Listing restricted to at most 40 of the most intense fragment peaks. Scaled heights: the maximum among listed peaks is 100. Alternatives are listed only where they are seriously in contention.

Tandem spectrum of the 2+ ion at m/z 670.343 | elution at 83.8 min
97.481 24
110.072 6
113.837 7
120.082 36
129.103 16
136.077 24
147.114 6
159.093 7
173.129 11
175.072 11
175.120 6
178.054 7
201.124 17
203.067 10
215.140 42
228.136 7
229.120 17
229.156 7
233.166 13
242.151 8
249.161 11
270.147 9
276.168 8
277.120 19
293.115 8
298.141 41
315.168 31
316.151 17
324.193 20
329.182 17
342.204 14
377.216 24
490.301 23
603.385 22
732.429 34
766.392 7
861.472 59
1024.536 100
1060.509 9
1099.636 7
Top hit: DSIYEELLTTR, probability 99%
Modified residues: none
Chemical formula: C58H94N14O22
Calculated monoisotopic mass: 1338.6667 Da
Bonds covered: 9 of 10
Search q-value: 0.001
Peak annotations:
97.481 24 unassigned
110.072 6 unassigned
113.837 7 unassigned
120.082 36 unassigned
129.103 16 unassigned
136.077 24 immonium Y
147.114 6 unassigned
159.093 7 unassigned
173.129 11 int. SI-CO
175.072 11 a2
175.120 6 y1
178.054 7 unassigned
201.124 17 int. SI
203.067 10 b2
215.140 42 int. LT
228.136 7 unassigned
229.120 17 unassigned
229.156 7 unassigned
233.166 13 unassigned
242.151 8 unassigned
249.161 11 unassigned
270.147 9 unassigned
276.168 8 y2
277.120 19 unassigned
293.115 8 int. YE
298.141 41 b3-H2O
315.168 31 unassigned
316.151 17 b3
324.193 20 unassigned
329.182 17 unassigned
342.204 14 unassigned
377.216 24 y3
490.301 23 y4
603.385 22 y5
732.429 34 y6
766.392 7 unassigned
861.472 59 y7
1024.536 100 y8
1060.509 9 unassigned
1099.636 7 unassigned

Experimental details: Sample conditions: organism: Montipora capitata; material: skeletal matrix; treatment: non-bleached. The digest was prepared with trypsin. The instrument was Q Exactive, and the fragmentation method was HCD.